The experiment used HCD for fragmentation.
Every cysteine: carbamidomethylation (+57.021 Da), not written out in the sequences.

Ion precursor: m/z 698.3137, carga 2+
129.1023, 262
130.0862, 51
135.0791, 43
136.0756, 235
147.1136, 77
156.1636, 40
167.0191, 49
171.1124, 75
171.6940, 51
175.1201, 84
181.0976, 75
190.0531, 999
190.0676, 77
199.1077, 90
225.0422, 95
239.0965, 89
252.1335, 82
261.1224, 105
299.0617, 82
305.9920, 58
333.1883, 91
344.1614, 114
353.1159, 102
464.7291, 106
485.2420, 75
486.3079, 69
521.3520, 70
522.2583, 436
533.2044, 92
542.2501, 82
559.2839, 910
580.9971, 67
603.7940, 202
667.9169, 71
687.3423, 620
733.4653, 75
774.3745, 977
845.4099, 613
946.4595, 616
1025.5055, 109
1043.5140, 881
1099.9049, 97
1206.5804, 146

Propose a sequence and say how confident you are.
- [Acetyl]-M[Oxidation]YPTASGAPEASR, 99%

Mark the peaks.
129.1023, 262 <none>
130.0862, 51 <none>
135.0791, 43 <none>
136.0756, 235 <imm. Y>
147.1136, 77 <none>
156.1636, 40 <none>
167.0191, 49 <none>
171.1124, 75 <PT-CO internal>
171.6940, 51 <none>
175.1201, 84 <y1>
181.0976, 75 <PT-H2O internal>
190.0531, 999 <b1>
190.0676, 77 <none>
199.1077, 90 <PT internal>
225.0422, 95 <none>
239.0965, 89 <none>
252.1335, 82 <none>
261.1224, 105 <YP internal>
299.0617, 82 <none>
305.9920, 58 <none>
333.1883, 91 <y3>
344.1614, 114 <none>
353.1159, 102 <b2>
464.7291, 106 <y10-H2O++>
485.2420, 75 <none>
486.3079, 69 <none>
521.3520, 70 <none>
522.2583, 436 <y11++>
533.2044, 92 <b4-H2O>
542.2501, 82 <none>
559.2839, 910 <y5>
580.9971, 67 <none>
603.7940, 202 <y12++>
667.9169, 71 <none>
687.3423, 620 <y7>
733.4653, 75 <none>
774.3745, 977 <y8>
845.4099, 613 <y9>
946.4595, 616 <y10>
1025.5055, 109 <y11-H2O>
1043.5140, 881 <y11>
1099.9049, 97 <none>
1206.5804, 146 <y12>

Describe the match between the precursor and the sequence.
m/z calculated: 698.3141. Resulting error: -0.6 ppm.